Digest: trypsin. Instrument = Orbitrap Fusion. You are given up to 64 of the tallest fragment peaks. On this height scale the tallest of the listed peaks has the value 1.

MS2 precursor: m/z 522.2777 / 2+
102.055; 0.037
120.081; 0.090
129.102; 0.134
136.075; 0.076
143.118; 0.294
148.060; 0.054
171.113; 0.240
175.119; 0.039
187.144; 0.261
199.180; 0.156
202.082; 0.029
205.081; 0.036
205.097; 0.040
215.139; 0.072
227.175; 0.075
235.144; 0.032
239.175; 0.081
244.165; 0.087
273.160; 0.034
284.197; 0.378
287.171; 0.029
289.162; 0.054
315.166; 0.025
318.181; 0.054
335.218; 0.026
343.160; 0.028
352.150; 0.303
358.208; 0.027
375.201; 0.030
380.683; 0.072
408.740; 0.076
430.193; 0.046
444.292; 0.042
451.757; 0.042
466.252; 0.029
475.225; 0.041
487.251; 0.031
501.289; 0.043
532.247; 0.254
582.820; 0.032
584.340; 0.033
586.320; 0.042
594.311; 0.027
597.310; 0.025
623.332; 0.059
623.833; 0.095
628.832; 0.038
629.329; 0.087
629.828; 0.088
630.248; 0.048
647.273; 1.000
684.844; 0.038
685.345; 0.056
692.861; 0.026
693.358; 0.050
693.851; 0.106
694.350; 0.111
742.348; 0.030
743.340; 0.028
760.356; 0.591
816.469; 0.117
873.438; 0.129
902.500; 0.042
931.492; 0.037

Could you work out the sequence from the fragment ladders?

The 2+ precursor at m/z 522.2777 corresponds to a neutral mass of 1042.541 Da.

The y series goes from the C-terminus, and its starting value is water plus a proton (19.018):
y1 175.119: +156.101 = R
y2 289.162: +114.043 = N
y ion 475.225: +186.063 = possibly W, or A + D, or E + G
y ion 532.247: +57.022 = G
y ion 647.273: +115.026 = a gap consistent with D
y ion 760.356: +113.083 = L/I
y ion 873.438: +113.082 = L/I
What is left from the last y ion to MH+: 170.11 = possibly A + V, or G + L/I

Beginning at a proton (1.007), read the b ions from the N-terminus:
b2 171.113: +170.106 = possibly A + V, or G + L/I
b3 284.197: +113.084 = L/I

What the steps support is [170.106]LL[115.026]G[186.063]NR; they leave the rest open. I and L are not distinguished.

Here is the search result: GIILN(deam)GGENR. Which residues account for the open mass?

GI accounts for the 170.106 gap (calc. 170.106).
N(deam) accounts for the 115.026 gap (calc. 115.027).
GE accounts for the 186.063 gap (calc. 186.064).
Peptide mass: 1042.541 Da (calculated).

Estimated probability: 99%
Identified fragments:
immonium E 102.055
a2 143.118
b2 171.113
y1 175.119
internal II-CO 199.180
internal II 227.175
b3 284.197
y2 289.162
internal LN(deam)GG 343.160
y7²⁺ 380.683
y4 475.225
y5 532.247
y6-NH3 630.248
y6 647.273
y7-H2O 742.348
y7 760.356
y8 873.438